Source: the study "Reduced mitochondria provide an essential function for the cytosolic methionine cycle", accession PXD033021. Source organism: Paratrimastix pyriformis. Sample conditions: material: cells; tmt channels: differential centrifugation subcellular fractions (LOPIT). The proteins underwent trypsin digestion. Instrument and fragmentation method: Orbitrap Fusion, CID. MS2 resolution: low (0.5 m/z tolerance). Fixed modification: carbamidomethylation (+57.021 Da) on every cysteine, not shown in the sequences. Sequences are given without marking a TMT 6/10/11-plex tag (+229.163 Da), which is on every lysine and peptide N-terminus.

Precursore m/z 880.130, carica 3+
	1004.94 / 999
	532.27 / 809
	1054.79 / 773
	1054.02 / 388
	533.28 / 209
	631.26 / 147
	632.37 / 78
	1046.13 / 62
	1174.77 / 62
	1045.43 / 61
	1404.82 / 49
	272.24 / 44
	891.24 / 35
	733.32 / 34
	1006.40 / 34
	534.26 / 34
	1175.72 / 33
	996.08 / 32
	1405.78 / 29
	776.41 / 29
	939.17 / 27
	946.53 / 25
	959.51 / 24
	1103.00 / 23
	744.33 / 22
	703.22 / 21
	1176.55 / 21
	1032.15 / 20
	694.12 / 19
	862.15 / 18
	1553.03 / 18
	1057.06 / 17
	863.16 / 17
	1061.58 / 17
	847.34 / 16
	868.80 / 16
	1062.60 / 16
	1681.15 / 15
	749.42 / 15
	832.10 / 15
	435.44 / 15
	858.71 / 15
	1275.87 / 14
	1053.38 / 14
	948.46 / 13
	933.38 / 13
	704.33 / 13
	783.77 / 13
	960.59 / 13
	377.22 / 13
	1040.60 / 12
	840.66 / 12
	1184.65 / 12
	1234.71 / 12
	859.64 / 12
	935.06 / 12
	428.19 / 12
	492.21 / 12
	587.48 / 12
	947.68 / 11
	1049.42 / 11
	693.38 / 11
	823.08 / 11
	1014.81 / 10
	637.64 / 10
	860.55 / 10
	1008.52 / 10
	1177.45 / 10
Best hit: FDGALNVDITEFQTNLVPYPR (secure, 99%)
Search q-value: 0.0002; From protein: Tubulin alpha chain (PAPYR_3322, A0ABQ8UMB2); Location: 244-264
Fragment matches: 272.24 (y2) | 532.27 (y4) | 533.28 (y4 M+1) | 631.26 (y5) | 632.37 (y5 M+1) | 733.32 (b5) | 744.33 (y6) | 776.41 (b12^2) | 891.24 (b14^2) | 939.17 (b15-H2O^2) | 946.53 (b7) | 947.68 (b7 M+1) | 959.51 (y8) | 960.59 (y8 M+1) | 1004.94 (b16^2) | 1054.02 (b17^2) | 1174.77 (b9) | 1175.72 (b9 M+1) | 1404.82 (b11) | 1405.78 (b11 M+1)